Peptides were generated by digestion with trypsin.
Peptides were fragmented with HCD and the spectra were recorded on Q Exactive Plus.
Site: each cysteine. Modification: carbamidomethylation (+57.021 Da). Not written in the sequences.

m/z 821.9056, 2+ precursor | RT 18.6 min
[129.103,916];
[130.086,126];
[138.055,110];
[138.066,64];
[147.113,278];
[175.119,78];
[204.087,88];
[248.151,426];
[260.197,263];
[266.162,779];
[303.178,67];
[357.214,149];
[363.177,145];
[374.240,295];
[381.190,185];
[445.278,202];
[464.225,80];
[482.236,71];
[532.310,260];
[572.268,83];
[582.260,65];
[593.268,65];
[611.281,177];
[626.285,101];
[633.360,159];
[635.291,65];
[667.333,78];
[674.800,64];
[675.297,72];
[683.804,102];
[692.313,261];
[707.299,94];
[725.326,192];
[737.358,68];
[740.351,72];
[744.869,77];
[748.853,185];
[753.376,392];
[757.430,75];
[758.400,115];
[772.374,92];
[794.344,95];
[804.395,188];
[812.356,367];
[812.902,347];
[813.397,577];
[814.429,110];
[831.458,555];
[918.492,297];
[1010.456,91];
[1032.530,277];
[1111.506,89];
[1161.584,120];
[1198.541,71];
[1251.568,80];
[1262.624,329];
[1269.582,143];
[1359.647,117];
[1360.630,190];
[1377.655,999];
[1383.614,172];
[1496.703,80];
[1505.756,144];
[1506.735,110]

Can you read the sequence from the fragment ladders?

Charge 2+ and m/z 821.9056 put the neutral mass of the precursor at 1641.797 Da.

Start at 19.018 (water plus a proton) and follow the y series from the C-terminus:
y1 147.113: +128.095 = K
y2 260.197: +113.084 = L/I
y3 374.240: +114.043 = N
y4 445.278: +71.038 = A
y5 532.310: +87.032 = S
y6 633.360: +101.050 = T
y8 831.458: +198.098 = a gap, perhaps P + T
y9 918.492: +87.034 = S
y10 1032.530: +114.038 = N
y11 1161.584: +129.054 = E
y12 1262.624: +101.040 = T
y13 1377.655: +115.031 = D
y14 1505.756: +128.101 = K
Last y ion to whole peptide (MH+): 137.05 = H

We read the b series from the N-terminus, starting from a proton (1.007):
b2 266.162: +265.155 = a gap, perhaps H + K
b3 381.190: +115.028 = D
b4 482.236: +101.046 = T
b5 611.281: +129.045 = E
b6 725.326: +114.045 = N
b7 812.356: +87.030 = S
b9 1010.456: +198.100 = a gap, perhaps P + T
b10 1111.506: +101.050 = T
b11 1198.541: +87.035 = S
b12 1269.582: +71.041 = A
b13 1383.614: +114.032 = N
b14 1496.703: +113.089 = L/I
Delta mass, final b ion to full peptide (MH+ minus water): 128.09 = K

These singly charged ions give only part of the sequence: HKDTENS<gap 198.100>TSANLK. Any L could be I.

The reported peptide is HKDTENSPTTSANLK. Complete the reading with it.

Gap 198.100 -> PT (198.100)
Total: 1641.796 Da calculated, 1641.797 Da from the precursor.

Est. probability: 99%
Ion assignments: 147.113 (y1), 260.197 (y2), 374.240 (y3), 445.278 (y4), 532.310 (y5), 633.360 (y6), 831.458 (y8), 918.492 (y9), 1032.530 (y10), 1161.584 (y11), 1262.624 (y12), 1377.655 (y13), 1505.756 (y14), 753.376 (y14^2), 266.162 (b2), 381.190 (b3), 482.236 (b4), 611.281 (b5), 725.326 (b6), 812.356 (b7), 1010.456 (b9), 1111.506 (b10), 1198.541 (b11), 1269.582 (b12), 635.291 (b12^2), 1383.614 (b13), 692.313 (b13^2), 1496.703 (b14), 748.853 (b14^2), 129.103 (y1-18), 130.086 (y1-17), 357.214 (y3-17), 814.429 (y8-17), 1359.647 (y13-18), 1360.630 (y13-17), 744.869 (y14-17^2), 248.151 (b2-18), 363.177 (b3-18), 464.225 (b4-18), 593.268 (b5-18), 794.344 (b7-18), 1251.568 (b12-18), 626.285 (b12-18^2), 683.804 (b13-17^2), 740.351 (b14-17^2), 812.902 (precursor-18^2), 813.397 (precursor-17^2), 572.268 (int. PTTSAN)